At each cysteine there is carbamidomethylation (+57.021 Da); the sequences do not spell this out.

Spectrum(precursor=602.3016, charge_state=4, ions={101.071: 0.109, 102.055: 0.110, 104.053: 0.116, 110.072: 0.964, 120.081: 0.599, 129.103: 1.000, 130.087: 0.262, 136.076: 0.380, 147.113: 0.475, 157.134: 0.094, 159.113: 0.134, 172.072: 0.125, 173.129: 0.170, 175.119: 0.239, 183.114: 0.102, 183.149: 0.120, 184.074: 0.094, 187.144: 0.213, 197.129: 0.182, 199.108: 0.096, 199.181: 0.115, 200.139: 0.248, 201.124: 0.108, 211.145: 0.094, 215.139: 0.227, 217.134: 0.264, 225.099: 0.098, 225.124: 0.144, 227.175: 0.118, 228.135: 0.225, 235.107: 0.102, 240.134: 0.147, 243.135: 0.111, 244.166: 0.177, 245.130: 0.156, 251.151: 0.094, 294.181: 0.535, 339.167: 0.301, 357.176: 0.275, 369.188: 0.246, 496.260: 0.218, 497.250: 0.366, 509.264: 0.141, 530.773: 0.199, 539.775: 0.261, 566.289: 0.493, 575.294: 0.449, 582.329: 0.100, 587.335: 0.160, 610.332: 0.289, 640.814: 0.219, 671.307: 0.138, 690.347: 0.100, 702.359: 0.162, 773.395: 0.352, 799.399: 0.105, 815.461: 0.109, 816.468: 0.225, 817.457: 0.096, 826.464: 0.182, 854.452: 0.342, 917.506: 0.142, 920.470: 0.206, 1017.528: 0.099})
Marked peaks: 147.113 = y1 +K; 294.181 = y2 +F; 671.307 = y5 +DFD; 799.399 = y6 +K; 369.188 = b3 +RPD; 497.250 = b4 +Q; 610.332 = b5 +I; 854.452 = b7 +PF; 496.260 = b8 2+ +H; 539.775 = b9 2+ +S; 575.294 = b10 2+ +A; 640.814 = b11 2+ +M; 690.347 = b12 2+ +V; 129.103 = y1-H2O; 130.087 = y1-NH3; 530.773 = b9-H2O 2+; 566.289 = b10-H2O 2+; 183.149 = int(IP-CO); 211.145 = int(IP); 217.134 = int(PF-CO); 225.099 = int(HS); 245.130 = int(PF); 357.176 = int(DQI); 101.071 = immonium Q; 102.055 = immonium E; 104.053 = immonium M; 110.072 = immonium H; 120.081 = immonium F
First choice: RPDQIPFHSAMVVEKDFDFK (0.99)
Mods: none
Chemical formula: C110H164N28O31S
Theoretical neutral mass: 2405.1838 Da
Precursor error: -2.7 ppm
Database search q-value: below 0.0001
Source protein: Mannan polymerase II complex ANP1 subunit (NCU08939, Q1K6S3)
Protein positions: 180-199
Observed mass: 2405.177 Da

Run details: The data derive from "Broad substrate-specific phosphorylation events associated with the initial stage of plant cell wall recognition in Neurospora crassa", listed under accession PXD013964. The sample derives from Neurospora crassa. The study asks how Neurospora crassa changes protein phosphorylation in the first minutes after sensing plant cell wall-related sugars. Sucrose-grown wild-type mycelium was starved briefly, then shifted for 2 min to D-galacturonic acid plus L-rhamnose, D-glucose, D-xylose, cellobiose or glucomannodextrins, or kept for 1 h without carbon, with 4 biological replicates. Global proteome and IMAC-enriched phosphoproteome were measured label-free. Sample details: strain: FGSC 2489; genotype: wild type; medium: Vogel's salts, pre-grown on 2% sucrose; treatment: D-galacturonic acid + L-rhamnose; dose: 1 mM each; time: 2 minute. Digestion: trypsin. Measurements were performed with Q Exactive as the instrument.